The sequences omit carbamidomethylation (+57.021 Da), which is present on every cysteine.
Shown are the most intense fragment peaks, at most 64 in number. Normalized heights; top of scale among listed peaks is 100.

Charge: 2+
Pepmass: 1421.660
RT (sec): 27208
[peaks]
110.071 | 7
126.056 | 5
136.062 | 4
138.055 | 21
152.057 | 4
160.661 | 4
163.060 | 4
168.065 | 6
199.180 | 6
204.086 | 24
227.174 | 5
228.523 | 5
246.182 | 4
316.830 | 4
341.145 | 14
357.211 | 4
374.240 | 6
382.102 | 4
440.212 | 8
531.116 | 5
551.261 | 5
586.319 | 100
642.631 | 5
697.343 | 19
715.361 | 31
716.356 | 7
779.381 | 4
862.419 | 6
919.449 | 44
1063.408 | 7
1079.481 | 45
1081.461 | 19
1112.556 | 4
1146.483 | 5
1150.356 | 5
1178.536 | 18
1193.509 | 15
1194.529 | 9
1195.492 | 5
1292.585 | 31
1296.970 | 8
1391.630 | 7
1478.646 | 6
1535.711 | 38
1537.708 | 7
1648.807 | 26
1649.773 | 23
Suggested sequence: ILASSCCSSN[Deamidated]ILGSVNVCGFEPDQVK (60%); else ILASSCCSSNILGSVNVCGFEPDQVK isolated at M+1 (25%)
The extra dalton could be deamidation or an isotope peak.
Protein match: Outer dense fiber protein 1 (ODF1, Q14990)
Peak assignments, assuming the first:
* 199.180 = a2
* 227.174 = b2
* 246.182 = y2
* 341.145 = internal PDQ
* 357.211 = y3-NH3
* 374.240 = y3
* 440.212 = internal PDQV
* 586.319 = y5
* 697.343 = y6-H2O
* 715.361 = y6
* 862.419 = y7
* 919.449 = y8
* 1063.408 = b10-H2O
* 1079.481 = y9
* 1178.536 = y10
* 1194.529 = b11
* 1292.585 = y11
* 1535.711 = y14
* 1648.807 = y15

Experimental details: organism=Homo sapiens. Recorded for this sample: material: ejaculated spermatozoa. Digestion of the proteins employed trypsin. Note that fragmentation was by HCD.